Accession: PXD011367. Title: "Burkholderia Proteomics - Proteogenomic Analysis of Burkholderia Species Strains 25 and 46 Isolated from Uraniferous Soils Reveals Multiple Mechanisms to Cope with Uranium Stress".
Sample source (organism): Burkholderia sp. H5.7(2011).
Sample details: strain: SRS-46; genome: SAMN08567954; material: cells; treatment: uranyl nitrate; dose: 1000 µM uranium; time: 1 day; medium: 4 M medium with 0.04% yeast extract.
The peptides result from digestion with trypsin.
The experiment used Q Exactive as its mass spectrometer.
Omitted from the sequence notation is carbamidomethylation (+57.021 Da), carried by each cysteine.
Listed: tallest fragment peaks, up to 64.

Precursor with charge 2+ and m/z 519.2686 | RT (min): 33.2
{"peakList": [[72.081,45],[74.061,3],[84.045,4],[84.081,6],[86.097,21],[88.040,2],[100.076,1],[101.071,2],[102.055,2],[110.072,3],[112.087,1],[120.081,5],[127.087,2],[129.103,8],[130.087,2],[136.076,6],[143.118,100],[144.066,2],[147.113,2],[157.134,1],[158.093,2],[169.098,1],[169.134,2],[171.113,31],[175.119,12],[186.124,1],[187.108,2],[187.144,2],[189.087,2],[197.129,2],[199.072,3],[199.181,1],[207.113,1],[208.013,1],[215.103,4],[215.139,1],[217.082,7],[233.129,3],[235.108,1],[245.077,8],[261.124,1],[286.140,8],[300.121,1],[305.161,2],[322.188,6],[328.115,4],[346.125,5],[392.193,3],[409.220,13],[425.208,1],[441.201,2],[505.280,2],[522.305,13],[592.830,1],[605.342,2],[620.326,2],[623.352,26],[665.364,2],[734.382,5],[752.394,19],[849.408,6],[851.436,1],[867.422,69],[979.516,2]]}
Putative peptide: AVDETLSFR
Confidence: firm, 99%
Molecular formula: C45H72N12O16
Calculated monoisotopic mass: 1036.5189 Da
Explained intensity: 88%
Bond coverage: 7 of 8
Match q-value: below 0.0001
Measured neutral mass: 1036.523 Da
Identified fragments: immonium V = 72.081, immonium T = 74.061, immonium E-18 = 84.045, immonium L/I = 86.097, immonium D = 88.040, immonium E = 102.055, immonium R-17 = 112.087, immonium F = 120.081, a2 = 143.118, y1-17 = 158.093, b2 = 171.113, y1 = 175.119, VD-28 internal = 187.108, TL-28 internal = 187.144, TL-18 internal = 197.129, SF-28 internal = 207.113, VD internal = 215.103, TL internal = 215.139, DE-28 internal = 217.082, SF internal = 235.108, DE internal = 245.077, b3 = 286.140, y2-17 = 305.161, y2 = 322.188, DET-18 internal = 328.115, DET internal = 346.125, y3-17 = 392.193, y3 = 409.220, y7-18(2+) = 425.208, y4-17 = 505.280, y4 = 522.305, y5-18 = 605.342, y5 = 623.352, y6-18 = 734.382, y6 = 752.394, y7-18 = 849.408, y7 = 867.422